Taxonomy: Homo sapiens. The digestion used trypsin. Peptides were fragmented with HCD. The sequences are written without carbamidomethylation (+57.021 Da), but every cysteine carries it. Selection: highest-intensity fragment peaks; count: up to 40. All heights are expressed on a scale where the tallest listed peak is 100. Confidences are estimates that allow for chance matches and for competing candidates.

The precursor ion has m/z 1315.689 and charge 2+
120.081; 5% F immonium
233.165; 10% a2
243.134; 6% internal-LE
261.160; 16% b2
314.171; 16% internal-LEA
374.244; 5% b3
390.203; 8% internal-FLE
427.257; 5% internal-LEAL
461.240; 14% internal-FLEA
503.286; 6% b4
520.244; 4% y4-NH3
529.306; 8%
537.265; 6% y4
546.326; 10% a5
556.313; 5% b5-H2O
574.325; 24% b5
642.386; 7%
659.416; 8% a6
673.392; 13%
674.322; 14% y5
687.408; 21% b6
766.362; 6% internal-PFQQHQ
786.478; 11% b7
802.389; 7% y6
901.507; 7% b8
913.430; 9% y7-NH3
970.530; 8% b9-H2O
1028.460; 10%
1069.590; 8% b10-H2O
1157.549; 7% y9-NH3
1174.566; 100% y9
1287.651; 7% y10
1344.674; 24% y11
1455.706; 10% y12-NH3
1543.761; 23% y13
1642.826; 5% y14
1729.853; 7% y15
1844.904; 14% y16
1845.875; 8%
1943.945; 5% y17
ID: LFLEALVDSVAQGIPFQQHQFDK
Estimated probability: 0.99
Mods: none; Elemental formula: C122H184N30O35; Monoisotopic mass: 2629.3540 Da; Cleavages seen: 15 of 22; Protein match: Alpha-N-acetylglucosaminidase (NAGLU, P54802); Protein positions: 677-699; Observed mass: 2629.363 Da; Order not shown by the fragments: L1-F2, A11-Q12, P15-Q17, Q20-K23